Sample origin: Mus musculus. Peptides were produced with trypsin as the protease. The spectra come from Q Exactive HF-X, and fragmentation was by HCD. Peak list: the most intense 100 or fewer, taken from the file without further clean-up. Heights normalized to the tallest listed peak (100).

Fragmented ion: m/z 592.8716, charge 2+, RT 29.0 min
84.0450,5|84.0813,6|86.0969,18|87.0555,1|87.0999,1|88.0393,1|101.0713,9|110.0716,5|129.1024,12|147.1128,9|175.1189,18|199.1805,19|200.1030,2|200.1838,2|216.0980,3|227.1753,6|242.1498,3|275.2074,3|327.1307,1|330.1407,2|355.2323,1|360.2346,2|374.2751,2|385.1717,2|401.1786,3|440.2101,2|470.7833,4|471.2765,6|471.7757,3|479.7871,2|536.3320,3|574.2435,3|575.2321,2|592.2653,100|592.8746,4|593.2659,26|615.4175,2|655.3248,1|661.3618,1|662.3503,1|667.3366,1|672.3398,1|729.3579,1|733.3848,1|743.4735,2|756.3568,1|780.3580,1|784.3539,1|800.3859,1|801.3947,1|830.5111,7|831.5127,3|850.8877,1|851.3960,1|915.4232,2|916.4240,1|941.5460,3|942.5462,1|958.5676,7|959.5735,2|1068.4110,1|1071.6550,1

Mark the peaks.
- y1 +K, 147.1128
- y2 +K, 275.2074
- y3 +V, 374.2751
- y5 +LQ, 615.4175
- y6 +Q, 743.4735
- y7 +S, 830.5111
- y8 +Q, 958.5676
- y8^2+, 479.7871
- y9 +L, 1071.6550
- y9^2+, 536.3320
- b2 +LL, 227.1753
- b3 +Q, 355.2323
- y1-H2O, 129.1024
- y8-NH3, 941.5460
- y8-H2O^2+, 470.7833
- y8-NH3^2+, 471.2765
- a2, 199.1805
- p^2+, 592.8746
- QS internal, 216.0980
- LQ internal, 242.1498
- imm. Q-NH3, 84.0450
- imm. K-NH3, 84.0813
- imm. L/I, 86.0969
- imm. Q, 101.0713
- imm. L/I iso1, 87.0999
- a2 iso1, 200.1838
- y8-NH3^2+ iso1, 471.7757
- y7 iso1, 831.5127
- y8-NH3 iso1, 942.5462
- y8 iso1, 959.5735

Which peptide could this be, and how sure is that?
{"LLQSQLQVKK": "99%"}

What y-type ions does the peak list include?
y1, y2, y3, y5, y6, y7, y8 and y9.

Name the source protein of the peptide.
Splicing factor 45 (Rbm17, Q8JZX4), residues 25 to 34.

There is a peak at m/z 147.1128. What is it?
Peak at m/z 147.1128, assigned y1: the last residue (K), charge 1+.